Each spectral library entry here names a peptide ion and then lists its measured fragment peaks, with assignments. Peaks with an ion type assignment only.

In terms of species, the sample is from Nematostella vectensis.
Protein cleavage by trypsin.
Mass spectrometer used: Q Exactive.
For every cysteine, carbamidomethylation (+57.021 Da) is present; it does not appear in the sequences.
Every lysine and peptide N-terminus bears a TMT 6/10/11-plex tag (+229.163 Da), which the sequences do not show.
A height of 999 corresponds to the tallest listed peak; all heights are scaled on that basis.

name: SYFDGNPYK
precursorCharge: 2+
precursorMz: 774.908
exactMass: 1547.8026
mz_array: [136.075,230.169,289.206,317.201,376.274,452.270,480.264,539.336,627.331,636.389,742.359,799.380,807.454,885.425,913.421,922.482]
intensity_array: [87,999,76,256,415,77,157,50,49,363,314,49,190,61,216,43]
ann: ["Y immonium","intact tag","a1","b1","y1","a2","b2","y2","b3","y3","b4","b5","y5","a6","b6","y6"]
Match probability: 0.99

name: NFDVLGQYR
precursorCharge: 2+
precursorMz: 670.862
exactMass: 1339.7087
mz_array: [101.071,112.087,120.081,136.075,158.092,175.119,230.169,316.217,321.153,344.211,606.306,705.374,735.412,818.459]
intensity_array: [91,107,149,321,182,655,999,75,166,184,487,242,263,92]
ann: ["Q immonium","R-NH3 immonium","F immonium","Y immonium","y1-NH3","y1","intact tag","a1","y2-NH3","b1","b3","b4","y6","b5"]
Match probability: 0.99

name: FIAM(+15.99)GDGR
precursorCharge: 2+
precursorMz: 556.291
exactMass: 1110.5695
mz_array: [112.087,158.092,175.118,215.113,230.169,232.139,349.242,377.237,404.187,462.326,490.321,558.261,561.357,644.394,671.344,816.441,880.439]
intensity_array: [55,108,127,95,545,999,189,203,48,189,167,61,171,55,96,391,42]
ann: ["R-NH3 immonium","y1-NH3","y1","y2-NH3","intact tag","y2","a1","b1","y4","a2","b2","y6-CH4SO","b3","b4-CH4SO","y7-CH4SO","b6-CH4SO","b6"]
Match probability: 0.99

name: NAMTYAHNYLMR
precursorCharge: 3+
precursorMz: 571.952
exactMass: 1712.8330
mz_array: [104.053,110.071,136.075,158.092,175.118,181.107,209.102,230.169,250.117,252.108,278.112,289.131,344.211,387.254,402.215,415.248,419.242,546.288,582.304,619.340,629.324,647.335,679.320,696.346,782.403,792.387,810.398,816.379,833.404,853.440,881.434,904.441,1018.494,1067.505,1132.535,1168.552]
intensity_array: [126,999,631,54,247,41,58,61,43,82,55,69,81,49,31,266,58,259,177,51,194,436,64,420,85,78,229,53,320,33,206,130,57,52,89,33]
ann: ["M immonium","H immonium","Y immonium","y1-NH3","y1","internal-AH-CO","internal-AH","intact tag","internal-NY-CO","internal-HN","internal-NY","y2-NH3","b1","a2","y3-NH3","b2","y3","b3","y4","a4","b4-H2O","b4","y5-NH3","y5","a5","b5-H2O","b5","y6-NH3","y6","a6","b6","y7","b7","y8","b8","y9"]
Match probability: 0.99

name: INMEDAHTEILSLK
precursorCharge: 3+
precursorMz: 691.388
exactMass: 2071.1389
mz_array: [110.071,181.108,209.102,230.169,231.097,239.113,315.258,343.253,376.274,457.296,489.358,576.389,588.336,689.473,717.377,802.556,832.403,903.441,931.598,1012.505,1032.646,1040.500,1123.536,1141.547,1242.593,1252.578,1270.588]
intensity_array: [999,35,94,357,59,40,35,59,359,51,187,405,48,334,63,130,502,376,104,110,97,181,188,156,36,203,158]
ann: ["H immonium","internal-AH-CO","internal-AH","intact tag","internal-TE","internal-HT","a1","b1","y1","b2","y2","y3","b3","y4","b4","y5","b5","b6","y6","a7","y7","b7","b8-H2O","b8","a9","b9-H2O","b9"]
Match probability: 0.99

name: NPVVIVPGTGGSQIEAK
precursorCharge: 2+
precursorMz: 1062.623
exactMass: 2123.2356
mz_array: [197.128,230.169,296.195,316.217,344.211,358.264,376.274,409.279,441.264,447.311,512.337,540.332,576.353,611.405,639.400,689.436,724.488,752.483,851.551,1018.568,1255.679,1273.689,1372.758]
intensity_array: [131,747,203,206,999,102,290,129,201,303,203,611,203,123,902,95,63,779,497,66,64,800,140]
ann: ["internal-PV","intact tag","internal-PVV","a1","b1","y1-H2O","y1","internal-PVVI","b2","y2","a3","b3","y3","a4","b4","y4","a5","b5","b6","y8","y11-H2O","y11","y12"]
Match probability: 0.99